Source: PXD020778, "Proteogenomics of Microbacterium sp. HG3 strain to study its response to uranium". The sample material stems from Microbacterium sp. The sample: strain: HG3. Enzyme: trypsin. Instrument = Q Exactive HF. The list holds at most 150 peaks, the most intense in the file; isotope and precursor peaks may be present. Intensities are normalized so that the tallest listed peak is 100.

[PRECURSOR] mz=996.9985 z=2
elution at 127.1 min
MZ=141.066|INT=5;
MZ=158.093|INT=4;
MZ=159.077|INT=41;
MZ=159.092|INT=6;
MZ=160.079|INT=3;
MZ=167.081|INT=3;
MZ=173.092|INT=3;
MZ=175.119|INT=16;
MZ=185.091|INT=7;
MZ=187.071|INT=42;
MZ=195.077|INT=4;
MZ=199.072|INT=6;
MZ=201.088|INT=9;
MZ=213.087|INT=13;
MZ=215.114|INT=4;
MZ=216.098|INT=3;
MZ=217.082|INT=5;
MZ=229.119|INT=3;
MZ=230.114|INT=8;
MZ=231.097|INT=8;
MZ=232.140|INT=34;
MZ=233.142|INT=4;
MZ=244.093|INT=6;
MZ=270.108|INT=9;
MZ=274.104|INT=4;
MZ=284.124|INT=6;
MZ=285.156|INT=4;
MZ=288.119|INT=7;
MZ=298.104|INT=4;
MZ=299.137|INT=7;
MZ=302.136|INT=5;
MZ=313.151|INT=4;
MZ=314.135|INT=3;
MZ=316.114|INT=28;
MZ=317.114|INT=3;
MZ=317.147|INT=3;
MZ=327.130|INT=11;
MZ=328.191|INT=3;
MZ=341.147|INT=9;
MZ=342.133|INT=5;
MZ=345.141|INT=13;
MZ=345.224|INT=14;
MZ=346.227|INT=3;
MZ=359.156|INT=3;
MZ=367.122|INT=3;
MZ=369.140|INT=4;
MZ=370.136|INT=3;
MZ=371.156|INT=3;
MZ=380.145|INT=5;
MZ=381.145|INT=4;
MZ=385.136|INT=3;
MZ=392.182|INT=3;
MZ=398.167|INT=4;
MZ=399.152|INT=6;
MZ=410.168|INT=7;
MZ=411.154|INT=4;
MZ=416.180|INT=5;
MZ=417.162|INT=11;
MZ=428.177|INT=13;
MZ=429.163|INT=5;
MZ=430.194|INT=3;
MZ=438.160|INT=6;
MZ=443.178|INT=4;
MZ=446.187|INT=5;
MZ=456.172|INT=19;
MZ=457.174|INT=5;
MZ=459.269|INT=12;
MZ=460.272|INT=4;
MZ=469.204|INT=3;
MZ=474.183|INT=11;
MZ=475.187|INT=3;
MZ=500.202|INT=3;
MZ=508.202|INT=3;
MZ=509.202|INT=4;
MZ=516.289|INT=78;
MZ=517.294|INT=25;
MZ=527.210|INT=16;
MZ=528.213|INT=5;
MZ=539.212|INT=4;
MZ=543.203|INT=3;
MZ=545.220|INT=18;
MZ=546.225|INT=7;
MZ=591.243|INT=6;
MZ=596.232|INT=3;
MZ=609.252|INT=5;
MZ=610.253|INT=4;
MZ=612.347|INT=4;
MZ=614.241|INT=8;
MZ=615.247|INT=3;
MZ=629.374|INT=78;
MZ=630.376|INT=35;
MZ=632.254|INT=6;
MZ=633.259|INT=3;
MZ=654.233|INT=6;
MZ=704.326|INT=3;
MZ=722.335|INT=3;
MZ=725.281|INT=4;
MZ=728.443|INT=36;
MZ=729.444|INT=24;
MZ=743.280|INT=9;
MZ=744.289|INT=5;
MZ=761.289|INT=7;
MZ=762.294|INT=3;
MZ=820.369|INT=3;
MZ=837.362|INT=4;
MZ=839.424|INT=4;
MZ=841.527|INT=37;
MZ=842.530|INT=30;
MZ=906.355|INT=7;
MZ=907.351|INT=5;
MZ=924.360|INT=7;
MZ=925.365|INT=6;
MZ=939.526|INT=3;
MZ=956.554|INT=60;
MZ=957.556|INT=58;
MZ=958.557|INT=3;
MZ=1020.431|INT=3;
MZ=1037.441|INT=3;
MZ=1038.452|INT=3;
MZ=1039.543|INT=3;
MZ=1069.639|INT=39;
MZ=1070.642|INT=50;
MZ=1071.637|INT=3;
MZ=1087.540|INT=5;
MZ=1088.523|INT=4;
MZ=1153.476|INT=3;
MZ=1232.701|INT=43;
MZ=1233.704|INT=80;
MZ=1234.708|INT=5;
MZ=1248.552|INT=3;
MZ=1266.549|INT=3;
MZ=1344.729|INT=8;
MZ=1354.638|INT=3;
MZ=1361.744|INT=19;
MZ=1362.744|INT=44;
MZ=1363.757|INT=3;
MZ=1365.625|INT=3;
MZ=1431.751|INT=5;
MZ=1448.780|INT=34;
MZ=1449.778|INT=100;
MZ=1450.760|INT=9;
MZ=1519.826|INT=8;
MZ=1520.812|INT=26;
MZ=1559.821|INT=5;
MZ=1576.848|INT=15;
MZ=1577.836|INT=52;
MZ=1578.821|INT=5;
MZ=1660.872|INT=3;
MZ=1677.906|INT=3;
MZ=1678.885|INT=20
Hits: {"DAETGASEYIDLVLGNIGR": 0.50, "DAETGASEYLDLVLGNIGR": 0.50}
Leucine and isoleucine cannot be told apart here.
Observed mass: 1991.982 Da
Peak labels (first sequence):
- y1-NH3+, 158.093
- a2+, 159.077
- a2+ iso1, 160.079
- int. AE-CO, 173.092
- y1+, 175.119
- b2+, 187.071
- int. SE-H2O, 199.072
- int. AE, 201.088
- int. ET-H2O, 213.087
- y2-NH3+, 215.114
- int. GAS, 216.098
- int. SE, 217.082
- int. ID, 229.119
- int. TGA, 230.114
- int. ET, 231.097
- y2+, 232.140
- y2+ iso1, 233.142
- int. AET-H2O, 284.124
- int. LGN, 285.156
- a3+, 288.119
- b3-H2O+, 298.104
- int. AET, 302.136
- b3+, 316.114
- b3+ iso1, 317.114
- int. TGAS, 317.147
- int. GASE, 345.141
- y3+, 345.224
- y3+ iso1, 346.227
- int. AETG, 359.156
- int. SEY, 380.145
- int. YID, 392.182
- b4-H2O+, 399.152
- b4+, 417.162
- a5+, 446.187
- b5-H2O+, 456.172
- b5-H2O+ iso1, 457.174
- y4+, 459.269
- y4+ iso1, 460.272
- b5+, 474.183
- b5+ iso1, 475.187
- y5+, 516.289
- y5+ iso1, 517.294
- b6-H2O+, 527.210
- b6-H2O+ iso1, 528.213
- b6+, 545.220
- b6+ iso1, 546.225
- y6-NH3+, 612.347
- b7-H2O+, 614.241
- b7-H2O+ iso1, 615.247
- y6+, 629.374
- y6+ iso1, 630.376
- b7+, 632.254
- b7+ iso1, 633.259
- y7+, 728.443
- y7+ iso1, 729.444
- b8-H2O+, 743.280
- b8-H2O+ iso1, 744.289
- b8+, 761.289
- b8+ iso1, 762.294
- y8+, 841.527
- y8+ iso1, 842.530
- b9-H2O+, 906.355
- b9-H2O+ iso1, 907.351
- b9+, 924.360
- b9+ iso1, 925.365
- y9-NH3+, 939.526
- y9+, 956.554
- y9+ iso1, 957.556
- y9+ iso2, 958.557
- b10+, 1037.441
- b10+ iso1, 1038.452
- y10+, 1069.639
- y10+ iso1, 1070.642
- y10+ iso2, 1071.637
- y11+, 1232.701
- y12-NH3+, 1344.729
- y12+, 1361.744
- y13-NH3+, 1431.751
- y13+, 1448.780
- y14+, 1519.826
- y15-NH3+, 1559.821
- y15+, 1576.848